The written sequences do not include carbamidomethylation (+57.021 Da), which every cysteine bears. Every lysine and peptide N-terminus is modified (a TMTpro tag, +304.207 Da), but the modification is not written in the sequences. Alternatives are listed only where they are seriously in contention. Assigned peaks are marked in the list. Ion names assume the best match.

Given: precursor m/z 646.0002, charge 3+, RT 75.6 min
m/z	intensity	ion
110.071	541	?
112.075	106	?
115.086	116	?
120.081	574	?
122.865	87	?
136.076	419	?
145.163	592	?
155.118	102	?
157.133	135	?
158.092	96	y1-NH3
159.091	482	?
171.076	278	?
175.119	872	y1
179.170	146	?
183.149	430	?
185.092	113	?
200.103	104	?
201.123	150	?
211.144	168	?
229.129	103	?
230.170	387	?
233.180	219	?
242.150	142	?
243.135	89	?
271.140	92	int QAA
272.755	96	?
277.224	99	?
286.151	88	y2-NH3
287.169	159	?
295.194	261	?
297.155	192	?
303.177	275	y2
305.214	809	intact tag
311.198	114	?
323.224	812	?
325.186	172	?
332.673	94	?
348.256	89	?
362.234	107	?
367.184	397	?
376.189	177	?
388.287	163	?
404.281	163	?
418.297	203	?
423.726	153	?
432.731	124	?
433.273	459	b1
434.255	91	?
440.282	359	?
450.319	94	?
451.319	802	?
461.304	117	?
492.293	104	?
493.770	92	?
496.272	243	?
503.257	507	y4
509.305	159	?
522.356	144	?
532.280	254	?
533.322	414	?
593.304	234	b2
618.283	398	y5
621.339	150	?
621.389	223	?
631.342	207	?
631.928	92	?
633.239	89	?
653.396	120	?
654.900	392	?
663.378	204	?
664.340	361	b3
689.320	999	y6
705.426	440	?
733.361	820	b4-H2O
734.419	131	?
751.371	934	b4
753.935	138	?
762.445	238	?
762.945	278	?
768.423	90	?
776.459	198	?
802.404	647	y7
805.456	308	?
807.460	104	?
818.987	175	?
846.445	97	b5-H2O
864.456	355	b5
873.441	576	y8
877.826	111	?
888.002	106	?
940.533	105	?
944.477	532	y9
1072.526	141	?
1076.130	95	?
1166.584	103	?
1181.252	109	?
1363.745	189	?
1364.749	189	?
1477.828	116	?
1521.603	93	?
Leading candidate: QCASLQAAIADAEQR
Probability: 99%
Mods: only the fixed ones; Elemental formula: C73[13C]7H135N23[15N]2O28S; Theoretical neutral mass: 1934.9805 Da; Matched intensity: 35%; Backbone bonds with an ion: 13 of 14; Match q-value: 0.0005; Protein match: Keratin, type II cytoskeletal 6C (KRT6C, P48668); Observed mass: 1934.979 Da; Residues the ladder does not order: A12-E13

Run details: Sample organism: Homo sapiens. Digested with trypsin. Note that the data were acquired on Orbitrap Exploris 480 with HCD fragmentation.